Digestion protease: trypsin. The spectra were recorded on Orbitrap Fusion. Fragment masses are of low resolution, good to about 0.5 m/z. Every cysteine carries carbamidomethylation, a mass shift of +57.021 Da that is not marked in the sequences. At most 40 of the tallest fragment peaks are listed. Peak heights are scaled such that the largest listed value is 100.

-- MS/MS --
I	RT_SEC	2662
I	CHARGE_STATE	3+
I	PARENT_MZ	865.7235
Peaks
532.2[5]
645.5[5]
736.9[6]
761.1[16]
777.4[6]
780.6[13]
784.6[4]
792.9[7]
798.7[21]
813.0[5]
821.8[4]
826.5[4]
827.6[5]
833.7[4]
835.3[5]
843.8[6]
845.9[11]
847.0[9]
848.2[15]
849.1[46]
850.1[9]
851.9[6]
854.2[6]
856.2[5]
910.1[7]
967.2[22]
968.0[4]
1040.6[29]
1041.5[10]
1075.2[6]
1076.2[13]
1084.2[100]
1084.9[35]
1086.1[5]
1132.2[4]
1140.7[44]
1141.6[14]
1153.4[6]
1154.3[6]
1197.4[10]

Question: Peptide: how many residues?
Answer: Residues: 22.

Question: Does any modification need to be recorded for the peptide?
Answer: Yes. To be listed: oxidation on M17.

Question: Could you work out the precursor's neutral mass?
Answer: Evaluating 3 × (m/z − 1.00728) gives 2594.149 Da.

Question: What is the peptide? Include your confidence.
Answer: SDILSFNQMSEKFNQDM[Oxidation]CLSGK
Posterior probability: 95%
Lower-ranked matches: none found

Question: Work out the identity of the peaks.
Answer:
mz,ion
736.9,y12++
777.4,b7
780.6,y13++
798.7,y20+++
826.5,y7
845.9,y14++
910.1,y15++
967.2,y16++
1040.6,y17++
1084.2,y18++
1140.7,y19++
1197.4,y20++ or y10-H2O

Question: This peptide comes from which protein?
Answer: MACPF domain-containing protein NSL1 (NSL1, Q9SGN6), residues 84 to 105; it is shared, with other genes numbering 1.

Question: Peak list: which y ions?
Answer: y7, y12, y13, y14, y15, y16, y17, y18, y19 and y20.

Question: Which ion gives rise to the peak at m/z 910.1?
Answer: That's y15++ at m/z 910.1, in other words the last 15 residues (QMSEKFNQDMCLSGK), charge 2+.

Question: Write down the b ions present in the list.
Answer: b7.